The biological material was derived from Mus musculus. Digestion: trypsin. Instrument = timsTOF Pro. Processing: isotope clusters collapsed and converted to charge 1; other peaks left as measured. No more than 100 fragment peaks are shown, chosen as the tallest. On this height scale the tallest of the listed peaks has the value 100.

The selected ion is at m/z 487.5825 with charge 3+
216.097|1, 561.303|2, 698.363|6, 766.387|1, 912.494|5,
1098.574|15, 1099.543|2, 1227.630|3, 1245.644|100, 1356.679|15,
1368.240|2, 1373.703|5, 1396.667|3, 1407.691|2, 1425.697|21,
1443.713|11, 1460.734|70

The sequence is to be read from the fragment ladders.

The precursor has m/z 487.5825 and charge 3+, which gives a neutral mass of 1459.726 Da.

Reading from the C-terminal end, the y series starts at water plus a proton (19.018):
y 561.303: +542.285 = residues not identified by this step
y 698.363: +137.060 = H
y 912.494: +214.131 = possibly L/I + T
y 1098.574: +186.080 = W
y 1245.644: +147.070 = F
y 1373.703: +128.059 = Q
The gap from the last y ion to the whole peptide (MH+) is 87.03, which corresponds to S

Sequence with mass gaps: SQFW[gap 214.131]H[gap 542.285].

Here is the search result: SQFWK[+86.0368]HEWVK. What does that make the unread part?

The gap of 214.131 is K[+86.0368], calculated 214.132.
The gap of 542.285 is EWVK, calculated 542.285.
The peptide's calculated mass is 1459.725 Da.

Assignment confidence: probable
Annotation:
1245.64 y8+
1460.73 precursor+
1356.68 y9-NH3+
1098.57 y7+
698.36 y5+
1373.70 y9+
912.49 y6+
1227.63 y8-H2O+
561.30 y4+
216.10 b2+